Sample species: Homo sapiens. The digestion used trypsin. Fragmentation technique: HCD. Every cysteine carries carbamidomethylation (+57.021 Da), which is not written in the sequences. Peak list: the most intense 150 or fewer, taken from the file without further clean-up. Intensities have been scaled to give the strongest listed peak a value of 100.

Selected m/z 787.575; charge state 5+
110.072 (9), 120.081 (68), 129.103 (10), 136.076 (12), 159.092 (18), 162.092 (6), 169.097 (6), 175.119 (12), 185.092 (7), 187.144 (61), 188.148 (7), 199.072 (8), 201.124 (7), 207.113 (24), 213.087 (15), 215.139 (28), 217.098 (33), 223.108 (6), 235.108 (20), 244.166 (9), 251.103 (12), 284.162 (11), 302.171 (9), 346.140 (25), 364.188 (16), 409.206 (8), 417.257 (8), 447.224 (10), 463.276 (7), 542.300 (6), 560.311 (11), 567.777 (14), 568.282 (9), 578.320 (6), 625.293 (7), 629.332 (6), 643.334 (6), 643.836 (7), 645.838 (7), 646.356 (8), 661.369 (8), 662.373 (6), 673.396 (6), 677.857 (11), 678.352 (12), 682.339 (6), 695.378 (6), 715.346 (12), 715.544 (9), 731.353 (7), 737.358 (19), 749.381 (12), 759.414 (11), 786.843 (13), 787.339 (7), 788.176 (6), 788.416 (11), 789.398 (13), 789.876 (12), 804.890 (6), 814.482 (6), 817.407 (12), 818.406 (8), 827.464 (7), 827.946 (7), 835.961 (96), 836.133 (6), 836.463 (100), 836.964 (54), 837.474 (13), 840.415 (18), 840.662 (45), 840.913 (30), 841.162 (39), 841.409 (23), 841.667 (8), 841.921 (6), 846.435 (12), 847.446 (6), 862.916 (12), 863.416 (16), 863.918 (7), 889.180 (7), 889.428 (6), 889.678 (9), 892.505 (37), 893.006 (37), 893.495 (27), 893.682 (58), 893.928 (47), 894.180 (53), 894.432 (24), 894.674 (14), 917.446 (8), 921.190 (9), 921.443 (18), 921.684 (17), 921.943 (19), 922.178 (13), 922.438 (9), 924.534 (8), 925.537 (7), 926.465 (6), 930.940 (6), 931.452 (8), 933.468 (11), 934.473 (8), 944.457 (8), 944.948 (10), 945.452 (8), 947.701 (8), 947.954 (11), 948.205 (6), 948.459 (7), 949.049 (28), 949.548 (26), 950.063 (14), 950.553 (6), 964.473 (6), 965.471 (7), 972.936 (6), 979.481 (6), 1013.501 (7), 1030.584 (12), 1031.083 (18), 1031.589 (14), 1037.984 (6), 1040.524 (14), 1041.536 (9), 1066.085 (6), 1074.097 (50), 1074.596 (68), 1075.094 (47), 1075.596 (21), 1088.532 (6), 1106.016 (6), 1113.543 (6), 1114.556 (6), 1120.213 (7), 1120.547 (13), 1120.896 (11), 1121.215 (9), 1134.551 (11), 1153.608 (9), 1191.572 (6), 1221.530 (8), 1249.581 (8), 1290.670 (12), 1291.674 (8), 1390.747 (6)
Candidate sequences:
1) FSEPDPSHTLEERVVHWYFSQLDSNSSNDINKR	90%
Share of listed intensity explained: 18%
Bonds covered: 14 of 32
Protein: SPARC-related modular calcium-binding protein 1 (SMOC1, Q9H4F8)
Location: 350-382
Species: Homo sapiens
Order not fixed by the main ion series: F1-S2, E3-D5, P6-T9, L10-V15, F19-L22, S24-N25, N28-I30, N31-K32
Explained peaks: 120.081 [imm F], 217.098 [b2-H2O], 346.140 [b3-H2O], 207.113 [a2], 235.108 [b2], 737.358 [b18 3+], 159.092 [imm W], 863.416 [y15 2+ iso1], 567.777 [y10 2+], 1120.547 [y28 3+ iso1], 136.076 [imm Y], 846.435 [y7], 175.119 [y1], 862.916 [y15 2+], 759.414 [y6], 1134.551 [y10], 933.468 [y8], 110.072 [imm H], 568.282 [y10 2+ iso1], 944.457 [y16 2+], 1249.581 [y11], 417.257 [y3], 934.473 [y8 iso1], 863.918 [y15 2+ iso2], 625.293 [y11 2+], 1120.213 [y28 3+], 979.481 [y24 3+], 847.446 [y7 iso1], 1106.016 [y18 2+], 930.940 [b16 2+]